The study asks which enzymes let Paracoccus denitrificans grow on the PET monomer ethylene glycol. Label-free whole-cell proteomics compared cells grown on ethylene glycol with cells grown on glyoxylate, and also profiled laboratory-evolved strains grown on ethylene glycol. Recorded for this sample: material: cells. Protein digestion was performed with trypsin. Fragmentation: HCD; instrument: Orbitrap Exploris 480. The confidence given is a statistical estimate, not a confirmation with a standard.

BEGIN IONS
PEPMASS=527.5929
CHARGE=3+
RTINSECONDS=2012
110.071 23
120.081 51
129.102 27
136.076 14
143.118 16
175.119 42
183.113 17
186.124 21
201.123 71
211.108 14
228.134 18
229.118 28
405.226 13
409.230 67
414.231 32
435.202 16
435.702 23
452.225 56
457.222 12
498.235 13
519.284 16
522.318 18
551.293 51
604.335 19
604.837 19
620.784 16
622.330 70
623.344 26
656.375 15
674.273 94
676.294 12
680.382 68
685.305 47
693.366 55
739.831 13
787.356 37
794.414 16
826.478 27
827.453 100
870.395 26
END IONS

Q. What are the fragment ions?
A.
y1 +R	175.119
y3 +YN	452.225
y4 +V	551.293
y5 +A	622.330
y6 +A	693.366
y7 +T	794.414
b6	674.273
b7 +L	787.356
y3-NH3	435.202
b8-H2O	870.395
b8-H2O 2+	435.702
immonium Y	136.076

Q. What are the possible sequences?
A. TRDDADLTAAVYNR [99%]

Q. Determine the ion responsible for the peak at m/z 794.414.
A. m/z: 794.414 | Ion: y7 | Description: the last 7 residues (TAAVYNR), charge 1+